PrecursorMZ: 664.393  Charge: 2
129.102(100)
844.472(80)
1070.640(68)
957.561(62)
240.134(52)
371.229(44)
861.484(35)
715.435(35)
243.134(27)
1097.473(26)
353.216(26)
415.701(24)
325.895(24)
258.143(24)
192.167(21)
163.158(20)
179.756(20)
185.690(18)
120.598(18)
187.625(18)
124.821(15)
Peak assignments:
ion	m/z
y1-H2O	129.102
y7	844.472
y9	1070.640
y8	957.561
b2-H2O	240.134
b3	371.229
y6	715.435
IE internal	243.134
b3-H2O	353.216
b2	258.143
Sequence: EKLIEVDQLLK
Reliability: 90%
Modifications: none
Calculated mass: 1326.7759 Da
Share of listed intensity explained: 68%
Bonds covered: 4 of 10
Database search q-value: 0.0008
Protein match: Peptidase S8/S53 domain-containing protein (Fjoh_3058, A5FFE9)
Taxon: Flavobacterium johnsoniae
Measured neutral mass: 1326.771 Da

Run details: Species: Flavobacterium johnsoniae UW101. Experimental condition: strain: UW101; extract: SDS-PAGE gel bands, trypsin digest. The proteins underwent trypsin digestion. Instrument of acquisition: Orbitrap Fusion Lumos.